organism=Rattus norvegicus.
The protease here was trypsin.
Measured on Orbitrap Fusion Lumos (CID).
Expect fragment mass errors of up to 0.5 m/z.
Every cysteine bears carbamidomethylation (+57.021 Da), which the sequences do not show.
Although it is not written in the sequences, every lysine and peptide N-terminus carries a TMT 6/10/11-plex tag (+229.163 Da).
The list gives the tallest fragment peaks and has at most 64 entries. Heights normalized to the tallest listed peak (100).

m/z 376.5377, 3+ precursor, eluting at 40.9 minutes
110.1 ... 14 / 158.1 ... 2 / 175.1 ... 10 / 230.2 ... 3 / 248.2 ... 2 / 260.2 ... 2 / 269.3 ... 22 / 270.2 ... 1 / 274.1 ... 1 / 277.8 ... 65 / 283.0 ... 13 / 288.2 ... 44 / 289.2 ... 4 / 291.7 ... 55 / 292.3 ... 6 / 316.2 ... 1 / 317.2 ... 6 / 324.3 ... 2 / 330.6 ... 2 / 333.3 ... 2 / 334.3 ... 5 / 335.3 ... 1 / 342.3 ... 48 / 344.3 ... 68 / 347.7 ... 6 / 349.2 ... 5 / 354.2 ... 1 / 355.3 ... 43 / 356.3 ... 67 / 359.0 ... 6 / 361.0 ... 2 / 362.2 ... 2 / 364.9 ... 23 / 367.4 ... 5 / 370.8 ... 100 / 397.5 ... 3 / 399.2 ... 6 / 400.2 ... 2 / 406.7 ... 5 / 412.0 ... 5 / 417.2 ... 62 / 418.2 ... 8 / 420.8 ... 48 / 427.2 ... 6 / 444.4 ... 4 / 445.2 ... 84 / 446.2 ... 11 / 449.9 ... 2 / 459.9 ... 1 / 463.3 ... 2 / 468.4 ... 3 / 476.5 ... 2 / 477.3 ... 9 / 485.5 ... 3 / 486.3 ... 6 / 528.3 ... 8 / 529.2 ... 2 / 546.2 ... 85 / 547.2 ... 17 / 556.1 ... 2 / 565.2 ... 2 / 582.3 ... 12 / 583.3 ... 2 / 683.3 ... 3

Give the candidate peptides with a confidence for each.
SQHEELR
Reliability: near certain

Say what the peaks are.
- precursor-H2O+++, 370.8
- y4, 546.2
- b2, 445.2
- b4++, 356.3
- y3, 417.2
- b3++, 291.7
- y5++, 342.3
- b5++, 420.8
- y2, 288.2
- y4 isotope, 547.2
- H immonium, 110.1
- b3, 582.3
- b2 isotope, 446.2
- y1, 175.1
- b6++, 477.3
- y4-H2O, 528.3
- y3 isotope, 418.2
- b1, 317.2
- b2-H2O, 427.2
- y3-H2O, 399.2
- y5, 683.3
- y1-NH3, 158.1
- b3 isotope, 583.3
- y4-H2O isotope, 529.2
- y3-H2O isotope, 400.2